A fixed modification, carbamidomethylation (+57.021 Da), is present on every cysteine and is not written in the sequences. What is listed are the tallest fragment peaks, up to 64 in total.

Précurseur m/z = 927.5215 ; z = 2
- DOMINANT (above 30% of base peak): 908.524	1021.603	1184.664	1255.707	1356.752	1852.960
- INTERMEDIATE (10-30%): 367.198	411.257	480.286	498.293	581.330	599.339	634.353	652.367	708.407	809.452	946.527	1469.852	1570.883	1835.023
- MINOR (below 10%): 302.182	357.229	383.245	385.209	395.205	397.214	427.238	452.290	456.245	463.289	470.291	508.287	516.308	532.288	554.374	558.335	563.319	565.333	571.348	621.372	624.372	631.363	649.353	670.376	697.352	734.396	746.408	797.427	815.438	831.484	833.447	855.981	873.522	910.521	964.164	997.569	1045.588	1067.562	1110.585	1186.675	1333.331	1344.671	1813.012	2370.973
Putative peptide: SPVTLTAYIVTSLLGYR, 99%
Modified residues: none
Elemental formula: C86H140N20O25
Monoisotopic mass: 1853.0299 Da
Precursor mass error: -0.8 ppm
Neutral mass: 1853.028 Da
Matched peaks: 367.20 = b4-H2O, 385.21 = b4, 395.21 = y3, 411.26 = internal-PVTL, 480.29 = b5-H2O, 498.29 = b5, 508.29 = y4, 571.35 = a6, 581.33 = b6-H2O, 599.34 = b6, 621.37 = y5, 652.37 = b7-H2O, 670.38 = b7, 708.41 = y6, 809.45 = y7, 815.44 = b8-H2O, 833.45 = b8, 908.52 = y8, 946.53 = b9, 1021.60 = y9, 1045.59 = b10, 1184.66 = y10, 1255.71 = y11, 1356.75 = y12, 1469.85 = y13, 1570.88 = y14

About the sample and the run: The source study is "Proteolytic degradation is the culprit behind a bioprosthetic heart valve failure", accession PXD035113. The sample derives from Homo sapiens. The study asks which factors drive structural valve deterioration of bioprosthetic heart valves fixed with ethylene glycol diglycidyl ether (EGDE) instead of glutaraldehyde. Proteomes of EGDE-treated bioprosthetic valves explanted because of structural valve deterioration were compared with native aortic valves excised for calcific aortic valve disease. For digestion, trypsin was used. These spectra were measured on maXis.